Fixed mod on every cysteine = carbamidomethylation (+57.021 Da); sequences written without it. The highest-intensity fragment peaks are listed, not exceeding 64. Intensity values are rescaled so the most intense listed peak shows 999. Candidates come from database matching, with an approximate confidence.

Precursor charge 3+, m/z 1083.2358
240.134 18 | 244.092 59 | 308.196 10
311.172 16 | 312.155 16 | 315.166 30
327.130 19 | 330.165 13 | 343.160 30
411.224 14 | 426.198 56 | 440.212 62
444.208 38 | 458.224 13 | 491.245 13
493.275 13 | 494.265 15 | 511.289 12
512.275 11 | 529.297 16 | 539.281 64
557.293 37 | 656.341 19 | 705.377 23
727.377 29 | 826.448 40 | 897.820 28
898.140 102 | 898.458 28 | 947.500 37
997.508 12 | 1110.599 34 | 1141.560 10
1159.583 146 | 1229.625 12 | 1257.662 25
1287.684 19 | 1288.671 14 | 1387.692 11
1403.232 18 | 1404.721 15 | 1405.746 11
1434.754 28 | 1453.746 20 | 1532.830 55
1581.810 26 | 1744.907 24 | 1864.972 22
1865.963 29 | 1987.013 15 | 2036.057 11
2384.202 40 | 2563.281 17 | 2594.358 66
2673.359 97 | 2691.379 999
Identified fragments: 244.092 -> b3 | 308.196 -> internal-LPP | 315.166 -> a4 | 343.160 -> b4 | 426.198 -> b5-H2O | 444.208 -> b5 | 458.224 -> internal-LQES | 491.245 -> y4 | 493.275 -> internal-PPLGQ | 529.297 -> a6 | 539.281 -> b6-H2O | 557.293 -> b6 | 656.341 -> internal-PPLGQY | 705.377 -> y6 | 947.500 -> y8 | 1141.560 -> y10-H2O | 1159.583 -> y10 | 1287.684 -> y11 | 1288.671 -> y23-H2O++ | 1434.754 -> y12 | 1581.810 -> y13 | 1865.963 -> y16 | 2036.057 -> y18 | 2384.202 -> y21 | 2594.358 -> y23 | 2673.359 -> y24-H2O | 2691.379 -> y24
Best candidate: DAGVTLPPLGQYAVGNLFFKPDLETLQESK - confident, 99%
Chemical formula: C149H231N35O46
Error: +1.3 ppm
Share of listed intensity explained: 73%
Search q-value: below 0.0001
Protein: Glutamate synthase [NADH] (SMACR_02431, A0A8S8ZNE8)
Location: 115-144
Taxon: Sordaria macrospora
Measured neutral mass: 3246.686 Da
Order not fixed by the main ion series: D1-G3, P8-L9, G10-Y12, A13-V14, G15-L17, P21-D22, L23-E24, T25-L26, Q27-K30

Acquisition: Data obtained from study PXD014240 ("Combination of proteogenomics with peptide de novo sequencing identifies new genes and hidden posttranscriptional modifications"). The origin of the sample is Sordaria macrospora. Sample details: strain: R19027 (wild type); genotype: wild type; genome: PRJNA391581; material: mycelium; time: 7 days; medium: BMM liquid medium; method: trypsin digestion, pH 8. Proteolytic enzyme: trypsin.